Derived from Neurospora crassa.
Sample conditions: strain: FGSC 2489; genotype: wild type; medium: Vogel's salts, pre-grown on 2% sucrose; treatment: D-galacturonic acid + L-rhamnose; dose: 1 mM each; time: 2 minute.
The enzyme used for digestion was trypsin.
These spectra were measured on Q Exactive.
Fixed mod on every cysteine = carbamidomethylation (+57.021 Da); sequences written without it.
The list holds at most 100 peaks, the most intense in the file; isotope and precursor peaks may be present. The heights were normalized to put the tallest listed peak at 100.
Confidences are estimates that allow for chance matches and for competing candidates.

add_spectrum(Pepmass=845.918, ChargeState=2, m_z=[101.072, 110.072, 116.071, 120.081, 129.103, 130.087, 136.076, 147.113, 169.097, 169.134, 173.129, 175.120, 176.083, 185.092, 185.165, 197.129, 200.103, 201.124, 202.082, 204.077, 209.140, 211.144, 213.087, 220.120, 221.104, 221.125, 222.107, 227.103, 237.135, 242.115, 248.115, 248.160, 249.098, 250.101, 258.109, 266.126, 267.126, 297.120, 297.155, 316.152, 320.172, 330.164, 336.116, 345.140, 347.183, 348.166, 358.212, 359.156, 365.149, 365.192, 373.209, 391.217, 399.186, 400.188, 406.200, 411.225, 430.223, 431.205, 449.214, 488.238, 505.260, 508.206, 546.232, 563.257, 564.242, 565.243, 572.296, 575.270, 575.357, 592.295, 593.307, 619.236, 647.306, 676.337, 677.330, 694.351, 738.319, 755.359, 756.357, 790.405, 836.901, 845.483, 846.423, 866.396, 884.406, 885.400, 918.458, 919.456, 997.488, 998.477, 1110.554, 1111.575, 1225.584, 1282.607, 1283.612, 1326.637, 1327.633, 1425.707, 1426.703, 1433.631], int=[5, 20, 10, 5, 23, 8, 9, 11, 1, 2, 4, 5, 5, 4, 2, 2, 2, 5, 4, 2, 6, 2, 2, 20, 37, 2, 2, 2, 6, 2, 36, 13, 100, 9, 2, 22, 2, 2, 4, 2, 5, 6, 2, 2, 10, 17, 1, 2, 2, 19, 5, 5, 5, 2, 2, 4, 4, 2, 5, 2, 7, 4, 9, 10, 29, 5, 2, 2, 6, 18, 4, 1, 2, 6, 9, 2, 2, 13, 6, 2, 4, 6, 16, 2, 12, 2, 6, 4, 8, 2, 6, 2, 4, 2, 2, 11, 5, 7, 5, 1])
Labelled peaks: 147.113 is y1 | 248.160 is y2 | 391.217 is y3 | 505.260 is y4 | 592.295 is y5 | 755.359 is y6 | 884.406 is y7 | 997.488 is y8 | 1110.554 is y9 | 1225.584 is y10 | 1326.637 is y11 | 1425.707 is y12 | 266.126 is b2 | 365.192 is b3 | 694.351 is b6 | 129.103 is y1-H2O | 130.087 is y1-NH3 | 373.209 is y3-H2O | 488.238 is y4-NH3 | 575.270 is y5-NH3 | 738.319 is y6-NH3 | 866.396 is y7-H2O | 248.115 is b2-H2O | 249.098 is b2-NH3 | 347.183 is b3-H2O | 348.166 is b3-NH3 | 449.214 is b4-NH3 | 563.257 is b5-H2O | 564.242 is b5-NH3 | 676.337 is b6-H2O | 677.330 is b6-NH3 | 790.405 is b7-NH3 | 918.458 is b8-H2O | 1282.607 is b11-H2O | 101.072 is a1 | 836.901 is prec-H2O++ | 173.129 is internal VT-CO | 201.124 is internal VT | 202.082 is internal SN | 209.140 is internal HV-CO | 237.135 is internal HV | 258.109 is internal NE[+14.0157] | 316.152 is internal VTD | 330.164 is internal TDL | 345.140 is internal SNE[+14.0157] | 359.156 is internal NE[+14.0157]T | 508.206 is internal YSNE[+14.0157] | 110.072 is H immonium | 136.076 is Y immonium | 250.101 is b2-NH3 isotope | 565.243 is b5-NH3 isotope | 756.357 is y6 isotope | 919.456 is b8-H2O isotope | 1283.612 is b11-H2O isotope | 1327.633 is y11 isotope | 1426.703 is y12 isotope
Proposed sequence: QHVTDLLEYSNE[+14.0157]TK
Assignment confidence: fairly high, 90%
Mods: methylation on E12 | Bonds covered: 12 of 13 | From protein: Large ribosomal subunit protein uL1 (crp-74, Q7RZS0) | Position in protein: 11-24 | Species: Neurospora crassa | Neutral mass: 1689.821 Da